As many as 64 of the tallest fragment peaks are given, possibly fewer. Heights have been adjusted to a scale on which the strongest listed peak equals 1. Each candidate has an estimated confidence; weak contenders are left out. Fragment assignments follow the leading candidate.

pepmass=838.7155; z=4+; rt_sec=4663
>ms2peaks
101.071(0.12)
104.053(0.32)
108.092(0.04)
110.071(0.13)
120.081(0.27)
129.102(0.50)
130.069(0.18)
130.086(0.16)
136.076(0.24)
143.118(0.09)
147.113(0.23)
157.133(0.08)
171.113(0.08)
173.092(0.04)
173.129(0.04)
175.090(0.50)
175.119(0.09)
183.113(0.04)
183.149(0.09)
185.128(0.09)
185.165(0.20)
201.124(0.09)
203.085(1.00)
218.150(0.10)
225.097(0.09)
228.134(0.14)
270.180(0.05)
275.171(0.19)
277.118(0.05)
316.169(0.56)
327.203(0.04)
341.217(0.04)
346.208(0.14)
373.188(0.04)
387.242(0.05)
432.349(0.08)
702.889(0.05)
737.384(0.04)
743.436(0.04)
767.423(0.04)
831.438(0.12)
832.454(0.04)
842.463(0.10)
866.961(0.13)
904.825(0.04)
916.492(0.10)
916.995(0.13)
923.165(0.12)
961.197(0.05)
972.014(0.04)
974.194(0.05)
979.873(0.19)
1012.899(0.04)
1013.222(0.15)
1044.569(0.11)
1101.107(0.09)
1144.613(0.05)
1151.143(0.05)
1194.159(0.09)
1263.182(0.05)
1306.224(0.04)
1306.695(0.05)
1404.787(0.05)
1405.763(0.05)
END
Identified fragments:
* 147.11 = y1+
* 218.15 = y2+
* 275.17 = y3+
* 346.21 = y4+
* 743.44 = y9+
* 1144.61 = y12+
* 1404.79 = y14+
* 702.89 = y14++
* 831.44 = y16++
* 866.96 = y17++
* 916.49 = y18++
* 1044.57 = y20++
* 1101.11 = y21++
* 767.42 = y22+++
* 1194.16 = y23++
* 1306.22 = y25++
* 923.17 = y27+++
* 979.87 = y29+++
* 1012.90 = y30+++
* 203.09 = b2+
* 316.17 = b3+
* 129.10 = y1-H2O+
* 130.09 = y1-NH3+
* 201.12 = y2-NH3+
* 972.01 = y19-NH3++
* 175.09 = a2+
* 143.12 = internal GL-CO
* 157.13 = internal AL-CO
* 171.11 = internal GL
* 185.13 = internal AL
* 225.10 = internal SH
* 228.13 = internal QV
* 270.18 = internal LVG
* 327.20 = internal VGLG
* 341.22 = internal ALVG
* 101.07 = immonium Q
* 104.05 = immonium M
* 110.07 = immonium H
* 120.08 = immonium F
* 917.00 = y18++ isotope
Putative peptide: MALVGLGVSHSVLKQVAEQFLNMRGGLGLAGAK 99%
Mods: none
Precursor mass error: +0.3 ppm
Matched intensity: 78%
Bond coverage: 19 of 32
Protein's organism: Mus musculus
Stretches of unproven order: M1-A2, G5-L6, G7-V8, S9-H10, K14-Q15, E18-Q19, F20-L21, N22-R24, G25-L29

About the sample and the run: Species of origin: Mus musculus. The sample: strain: C57BL/6J; material: hippocampus; time: 7 days after status epilepticus induction. The peptides result from digestion with trypsin. Instrument | Q Exactive.